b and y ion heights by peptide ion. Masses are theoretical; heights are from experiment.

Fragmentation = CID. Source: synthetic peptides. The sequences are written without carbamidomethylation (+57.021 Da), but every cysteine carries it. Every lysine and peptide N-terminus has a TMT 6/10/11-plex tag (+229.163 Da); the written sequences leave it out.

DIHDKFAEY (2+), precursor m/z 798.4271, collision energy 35
* 345.197 : 20% b(1)
* 458.281 : 9% b(2)
* 534.316 : 16% b(5)^2
* 569.790 : 1% y(7)^2
* 595.340 : 8% b(3)
* 607.850 : 31% b(6)^2
* 626.332 : 4% y(8)^2
* 643.369 : 28% b(7)^2
* 707.890 : 100% b(8)^2
* 710.367 : 64% b(4)
* 886.487 : 57% y(5)
* 1001.514 : 12% y(6)
* 1138.573 : 15% y(7)
* 1251.657 : 13% y(8)

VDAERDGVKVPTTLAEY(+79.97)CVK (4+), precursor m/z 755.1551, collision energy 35
* 318.191 : 1% y(3)^2
* 329.239 : 3% b(1)
* 376.276 : 53% y(1)
* 400.727 : 3% b(5)^2
* 444.266 : 20% b(2)
* 458.240 : 17% b(6)^2
* 475.344 : 22% y(2)
* 476.945 : 8% b(9)^3
* 486.751 : 4% b(7)^2
* 504.227 : 4% y(5)^2
* 509.968 : 15% b(10)^3
* 515.303 : 8% b(3)
* 536.285 : 4% b(8)^2
* 539.746 : 8% y(6)^2
* 542.319 : 3% b(11)^3
* 576.002 : 8% b(12)^3
* 596.288 : 3% y(7)^2
* 609.684 : 17% b(13)^3
* 635.375 : 30% y(3)
* 644.345 : 9% b(4)
* 646.812 : 2% y(8)^2
* 647.379 : 50% b(14)^3
* 649.686 : 5% y(12)^3
* 671.058 : 100% b(15)^3
* 682.709 : 7% y(13)^3
* 697.335 : 6% y(9)^2
* 701.716 : 15% y(14)^3
* 714.914 : 89% b(9)^2
* 740.058 : 30% y(15)^3
* 745.862 : 5% y(10)^2
* 764.448 : 10% b(10)^2
* 792.092 : 4% y(16)^3
* 795.396 : 38% y(11)^2
* 800.446 : 5% b(5)
* 812.975 : 7% b(11)^2
* 835.106 : 4% y(17)^3
* 848.425 : 21% b(18)^3
* 858.785 : 27% y(18)^3
* 863.499 : 5% b(12)^2
* 878.404 : 22% y(4)
* 881.448 : 36% b(19)^3
* 897.127 : 8% y(19)^3
* 914.022 : 12% b(13)^2
* 915.473 : 11% b(6)
* 970.565 : 27% b(14)^2
* 972.495 : 2% b(7)
* 974.025 : 3% y(12)^2
* 1006.083 : 30% b(15)^2
* 1007.447 : 16% y(5)
* 1023.559 : 2% y(13)^2
* 1052.070 : 19% y(14)^2
* 1070.604 : 10% b(16)^2
* 1071.563 : 3% b(8)
* 1078.484 : 16% y(6)
* 1109.583 : 2% y(15)^2
* 1191.568 : 3% y(7)
* 1192.119 : 4% b(17)^2
* 1292.616 : 1% y(8)
* 1490.716 : 4% y(10)

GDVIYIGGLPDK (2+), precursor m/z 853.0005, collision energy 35
* 287.192 : 3% b(1)
* 376.276 : 83% y(1)
* 402.219 : 46% b(2)
* 491.303 : 4% y(2)
* 501.287 : 45% b(3)
* 588.355 : 100% y(3)
* 614.371 : 59% b(4)
* 701.440 : 11% y(4)
* 758.461 : 21% y(5)
* 777.434 : 88% b(5)
* 815.482 : 98% y(6)
* 890.518 : 67% b(6)
* 928.567 : 41% y(7)
* 947.540 : 19% b(7)
* 1004.561 : 29% b(8)
* 1091.630 : 54% y(8)
* 1117.646 : 71% b(9)
* 1204.714 : 23% y(9)
* 1303.782 : 21% y(10)
* 1329.725 : 53% b(11)
* 1418.809 : 2% y(11)

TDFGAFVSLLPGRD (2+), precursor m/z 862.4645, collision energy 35
* 290.146 : 4% y(2)
* 331.218 : 5% b(1)
* 347.167 : 5% y(3)
* 428.748 : 4% y(8)^2
* 444.220 : 48% y(4)
* 446.245 : 100% b(2)
* 557.304 : 71% y(5)
* 566.311 : 4% y(11)^2
* 593.313 : 14% b(3)
* 639.846 : 5% y(12)^2
* 650.335 : 16% b(4)
* 670.388 : 18% y(6)
* 697.359 : 7% y(13)^2
* 721.372 : 41% b(5)
* 757.420 : 29% y(7)
* 795.946 : 12% b(13)^2
* 856.489 : 7% y(8)
* 868.440 : 20% b(6)
* 967.509 : 29% b(7)
* 1003.557 : 21% y(9)
* 1054.541 : 14% b(8)
* 1074.594 : 9% y(10)
* 1131.616 : 14% y(11)
* 1167.625 : 18% b(9)
* 1278.684 : 41% y(12)
* 1280.709 : 98% b(10)
* 1377.762 : 4% b(11)
* 1393.711 : 5% y(13)
* 1434.783 : 5% b(12)

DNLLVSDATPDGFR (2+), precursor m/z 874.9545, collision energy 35
* 345.197 : 12% b(1)
* 379.209 : 71% y(3)
* 459.240 : 16% b(2)
* 572.324 : 32% b(3)
* 591.289 : 12% y(5)
* 685.408 : 51% b(4)
* 692.336 : 8% y(6)
* 763.373 : 100% y(7)
* 784.477 : 46% b(5)
* 965.432 : 33% y(9)
* 986.536 : 94% b(7)
* 1057.573 : 15% b(8)
* 1064.501 : 26% y(10)
* 1158.620 : 26% b(9)
* 1177.585 : 20% y(11)
* 1290.669 : 6% y(12)
* 1370.700 : 48% b(11)
* 1404.712 : 13% y(13)
* 1427.722 : 1% b(12)
* 1574.790 : 4% b(13)

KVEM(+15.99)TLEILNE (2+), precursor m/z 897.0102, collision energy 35
* 375.187 : 1% y(3)
* 532.315 : 1% b(5)^2
* 587.428 : 3% b(1)
* 588.857 : 7% b(6)^2
* 653.378 : 68% b(7)^2
* 686.497 : 2% b(2)
* 709.920 : 100% b(8)^2
* 766.462 : 62% b(9)^2
* 815.539 : 7% b(3)
* 823.484 : 65% b(10)^2
* 962.575 : 1% b(4)
* 1063.622 : 2% b(5)
* 1176.706 : 4% b(6)
* 1305.749 : 6% b(7)
* 1418.833 : 5% b(8)
* 1531.917 : 2% b(9)

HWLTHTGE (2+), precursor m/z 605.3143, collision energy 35
* 205.082 : 5% y(2)
* 306.130 : 17% y(3)
* 329.164 : 8% y(6)^2
* 367.229 : 22% b(1)
* 384.224 : 5% b(4)^2
* 422.203 : 5% y(7)^2
* 443.188 : 73% y(4)
* 452.753 : 79% b(5)^2
* 503.277 : 87% b(6)^2
* 531.788 : 87% b(7)^2
* 544.236 : 43% y(5)
* 553.308 : 38% b(2)
* 657.320 : 13% y(6)
* 666.393 : 100% b(3)
* 767.440 : 92% b(4)
* 843.400 : 14% y(7)
* 904.499 : 38% b(5)
* 1005.547 : 3% b(6)